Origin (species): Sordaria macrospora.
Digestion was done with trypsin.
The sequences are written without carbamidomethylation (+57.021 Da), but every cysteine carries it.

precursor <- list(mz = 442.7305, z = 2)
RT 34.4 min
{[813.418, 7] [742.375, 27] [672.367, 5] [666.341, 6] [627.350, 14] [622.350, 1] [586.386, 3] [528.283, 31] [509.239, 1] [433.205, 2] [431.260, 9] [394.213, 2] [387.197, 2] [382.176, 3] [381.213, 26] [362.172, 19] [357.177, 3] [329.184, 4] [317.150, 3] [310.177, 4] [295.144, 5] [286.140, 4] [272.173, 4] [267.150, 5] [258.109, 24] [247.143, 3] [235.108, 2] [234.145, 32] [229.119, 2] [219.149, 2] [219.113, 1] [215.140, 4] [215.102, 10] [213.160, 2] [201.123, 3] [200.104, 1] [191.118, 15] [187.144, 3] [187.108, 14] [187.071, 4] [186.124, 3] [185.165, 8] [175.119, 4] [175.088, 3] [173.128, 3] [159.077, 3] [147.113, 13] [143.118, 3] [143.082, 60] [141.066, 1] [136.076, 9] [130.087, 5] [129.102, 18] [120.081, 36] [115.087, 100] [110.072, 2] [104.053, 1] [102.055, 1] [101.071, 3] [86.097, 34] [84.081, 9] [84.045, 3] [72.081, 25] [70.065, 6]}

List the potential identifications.
AADVFFSK (very high, 99%)

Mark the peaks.
72.081 Imm-V; 84.081 Imm-K-NH3; 115.087 a2; 120.081 Imm-F; 129.102 y1-H2O; 130.087 y1-NH3; 143.082 b2; 147.113 y1; 159.077 internal-AD-CO; 187.071 internal-AD; 187.108 internal-DV-CO; 215.102 internal-DV; 219.149 internal-VF-CO; 234.145 y2; 235.108 internal-FS; 247.143 internal-VF; 258.109 b3; 267.150 internal-FF-CO; 286.140 internal-ADV; 295.144 internal-FF; 329.184 a4; 357.177 b4; 362.172 internal-DVF; 381.213 y3; 382.176 internal-FFS; 394.213 internal-VFF; 433.205 internal-ADVF; 509.239 internal-DVFF; 528.283 y4; 627.350 y5; 742.375 y6; 813.418 y7

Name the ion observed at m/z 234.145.
The signal at m/z 234.145 is annotated y2: the last 2 residues (SK), charge 1+.

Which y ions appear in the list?
y1, y2, y3, y4, y5, y6 and y7.

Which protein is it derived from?
Selenoprotein O (SMACR_02439, A0A8S8ZS85), residues 540 to 547.

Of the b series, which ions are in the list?
b2, b3 and b4.